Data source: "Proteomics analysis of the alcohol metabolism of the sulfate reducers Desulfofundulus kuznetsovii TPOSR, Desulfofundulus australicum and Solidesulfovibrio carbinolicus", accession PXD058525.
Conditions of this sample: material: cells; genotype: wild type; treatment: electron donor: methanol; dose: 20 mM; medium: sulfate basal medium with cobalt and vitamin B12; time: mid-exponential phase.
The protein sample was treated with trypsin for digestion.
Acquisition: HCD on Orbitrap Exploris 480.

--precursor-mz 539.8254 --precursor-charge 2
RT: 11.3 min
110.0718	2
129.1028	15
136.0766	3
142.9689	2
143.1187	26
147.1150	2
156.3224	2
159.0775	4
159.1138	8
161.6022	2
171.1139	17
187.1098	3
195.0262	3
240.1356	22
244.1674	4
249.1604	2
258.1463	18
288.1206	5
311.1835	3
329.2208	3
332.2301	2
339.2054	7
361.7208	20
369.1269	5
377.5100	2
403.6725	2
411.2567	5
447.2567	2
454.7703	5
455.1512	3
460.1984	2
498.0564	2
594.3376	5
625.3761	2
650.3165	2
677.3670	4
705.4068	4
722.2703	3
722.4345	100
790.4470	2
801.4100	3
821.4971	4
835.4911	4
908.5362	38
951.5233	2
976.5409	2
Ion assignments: y1-H2O = 129.1028 | a2 = 143.1187 | y1 = 147.1150 | internal VS-CO = 159.1138 | b2 = 171.1139 | internal VS = 187.1098 | b3-H2O = 240.1356 | y2 = 244.1674 | b3 = 258.1463 | internal PGR = 311.1835 | b4-H2O = 339.2054 | y7^2 = 361.7208 | y8^2 = 411.2567 | y9^2 = 454.7703 | y6 = 625.3761 | y7-NH3 = 705.4068 | y7 = 722.4345 | y8 = 821.4971 | b9 = 835.4911 | y9 = 908.5362
Rank 1: AVSVPGRPAPK [0.99]
Modifications: none
Chemical formula: C48H83N15O13
Calculated monoisotopic mass: 1077.6295 Da
Bond coverage: 6 of 10
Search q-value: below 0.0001
Protein match: Uncharacterized protein (C3Y92_02555, A0A4P6HGT0)
Residues: 177-187
Order taken from the database: A1-V2, G6-A9